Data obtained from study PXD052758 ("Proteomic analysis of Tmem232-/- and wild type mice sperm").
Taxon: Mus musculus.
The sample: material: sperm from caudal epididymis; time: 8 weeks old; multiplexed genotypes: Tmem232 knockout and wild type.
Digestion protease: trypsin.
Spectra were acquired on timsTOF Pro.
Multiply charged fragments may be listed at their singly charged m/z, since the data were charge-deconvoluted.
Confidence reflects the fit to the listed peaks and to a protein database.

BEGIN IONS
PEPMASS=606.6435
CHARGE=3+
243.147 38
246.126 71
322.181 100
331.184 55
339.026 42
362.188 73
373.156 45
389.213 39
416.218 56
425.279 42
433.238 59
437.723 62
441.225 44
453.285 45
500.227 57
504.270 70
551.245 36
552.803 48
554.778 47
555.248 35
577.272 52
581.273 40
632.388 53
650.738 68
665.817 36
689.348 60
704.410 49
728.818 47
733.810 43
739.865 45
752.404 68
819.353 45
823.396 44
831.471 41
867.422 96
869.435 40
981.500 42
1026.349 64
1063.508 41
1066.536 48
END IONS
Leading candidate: PNKPLQC(cam)LDFTATGQK
Confidence: 75%
Precursor neutral mass: 1816.909 Da
Fragment ions: 322.181 is b3-H2O; 331.184 is b6-NH3^2; 416.218 is y4-NH3; 433.238 is y4; 504.270 is y5; 739.865 is y13^2; 752.404 is y7; 867.422 is y8; 1066.536 is b9